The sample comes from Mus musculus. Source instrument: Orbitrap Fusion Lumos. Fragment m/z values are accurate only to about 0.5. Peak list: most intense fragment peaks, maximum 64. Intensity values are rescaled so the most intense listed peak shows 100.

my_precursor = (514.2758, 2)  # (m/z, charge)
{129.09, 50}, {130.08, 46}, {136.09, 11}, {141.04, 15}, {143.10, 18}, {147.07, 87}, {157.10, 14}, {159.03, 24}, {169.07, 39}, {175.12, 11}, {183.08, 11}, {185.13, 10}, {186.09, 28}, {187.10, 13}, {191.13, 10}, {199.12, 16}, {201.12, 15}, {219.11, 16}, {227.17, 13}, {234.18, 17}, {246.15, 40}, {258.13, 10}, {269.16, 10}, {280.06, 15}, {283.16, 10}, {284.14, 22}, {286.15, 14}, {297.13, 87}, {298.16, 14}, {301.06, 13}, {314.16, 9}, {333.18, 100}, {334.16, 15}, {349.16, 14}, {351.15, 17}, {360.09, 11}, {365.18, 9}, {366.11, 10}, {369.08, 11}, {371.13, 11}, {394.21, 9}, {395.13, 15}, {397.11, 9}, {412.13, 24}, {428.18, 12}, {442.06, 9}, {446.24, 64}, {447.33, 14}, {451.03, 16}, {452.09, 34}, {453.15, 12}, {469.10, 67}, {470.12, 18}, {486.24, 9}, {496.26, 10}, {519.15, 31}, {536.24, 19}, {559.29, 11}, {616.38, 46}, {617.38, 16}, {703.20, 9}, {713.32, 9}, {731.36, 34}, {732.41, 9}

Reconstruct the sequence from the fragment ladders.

The precursor, m/z 514.2758 with charge state 2+, has neutral mass 1026.537 Da.

Series: y; read from: C-terminus; start: water plus a proton (19.018):
y1 147.07: +128.05 = K/Q
y2 246.15: +99.08 = V
y3 333.18: +87.03 = S
y4 446.24: +113.06 = L/I
y5 559.29: +113.05 = L/I
y6 616.38: +57.09 = G
y7 731.36: +114.98 = D
From the final y ion to the whole peptide (MH+): 296.18 = an unresolved gap

Here is the b series, read from the N-terminus and starting from a proton (1.007):
b2 169.07: +168.06 = possibly A + P (order not shown)
b3 297.13: +128.06 = K/Q
b4 412.13: +115.00 = D
b5 469.10: +56.97 = G

Reading, N- to C-terminus: <gap 168.06>(K/Q)DGLLSV(K/Q) (unresolved stretches are given as masses). Leu and Ile weigh the same, so both are written L.

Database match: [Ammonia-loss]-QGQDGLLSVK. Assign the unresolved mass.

168.06: [Ammonia-loss]-QG, 168.053 by calculation
Peptide mass: 1026.535 Da (calculated).

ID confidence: 0.99
Fragment ions:
y1-H2O 129.09
a2 141.04
y1 147.07
b2 169.07
y2 246.15
a3 269.16
b3-NH3 280.06
b3 297.13
y3 333.18
b4-NH3 395.13
b4 412.13
y4 446.24
y4 iso1 447.33
b5-NH3 452.09
b5-NH3 iso1 453.15
b5 469.10
b5 iso1 470.12
y5 559.29
y6 616.38
y6 iso1 617.38
y7 731.36
y7 iso1 732.41